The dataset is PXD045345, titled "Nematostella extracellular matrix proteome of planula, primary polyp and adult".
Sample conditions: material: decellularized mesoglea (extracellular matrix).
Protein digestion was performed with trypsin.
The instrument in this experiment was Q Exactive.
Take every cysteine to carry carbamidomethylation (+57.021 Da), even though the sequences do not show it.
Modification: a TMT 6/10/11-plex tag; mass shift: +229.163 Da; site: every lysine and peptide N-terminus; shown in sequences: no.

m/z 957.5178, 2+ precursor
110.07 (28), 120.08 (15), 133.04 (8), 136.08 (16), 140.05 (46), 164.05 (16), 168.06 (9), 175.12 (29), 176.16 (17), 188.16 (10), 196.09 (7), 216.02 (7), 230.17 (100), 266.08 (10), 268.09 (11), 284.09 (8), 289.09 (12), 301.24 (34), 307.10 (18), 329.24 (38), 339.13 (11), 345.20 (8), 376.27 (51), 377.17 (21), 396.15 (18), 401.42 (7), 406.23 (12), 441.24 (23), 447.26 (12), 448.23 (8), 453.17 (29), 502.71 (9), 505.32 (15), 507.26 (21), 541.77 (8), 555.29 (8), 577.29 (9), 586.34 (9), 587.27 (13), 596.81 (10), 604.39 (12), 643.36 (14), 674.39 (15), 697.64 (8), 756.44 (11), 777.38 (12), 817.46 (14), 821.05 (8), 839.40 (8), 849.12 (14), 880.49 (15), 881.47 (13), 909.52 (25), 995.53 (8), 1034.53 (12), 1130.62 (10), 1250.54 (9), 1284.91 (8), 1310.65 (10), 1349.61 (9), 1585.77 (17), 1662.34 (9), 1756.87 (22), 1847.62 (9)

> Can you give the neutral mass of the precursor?
(m/z − 1.00728) × 2 = 1913.021 Da.

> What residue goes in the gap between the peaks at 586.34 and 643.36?
The gap equals 57.02 and corresponds to glycine (G), which has a residue mass of 57.02.

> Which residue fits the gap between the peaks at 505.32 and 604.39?
The gap amounts to 99.07; the matching residue is valine (V) at residue mass 99.07.

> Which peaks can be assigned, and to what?
ion	m/z
imm(F)	120.08
imm(Y)	136.08
tag ion	230.17
a1	301.24
b1	329.24
y1	376.27
y2	505.32
b3	586.34
y3	604.39
b4	643.36
b5	756.44
y5	880.49
y6	995.53
b7	1034.53
b9	1310.65

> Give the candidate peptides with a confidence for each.
VQEGIYDEFVEK
Match confidence: 99%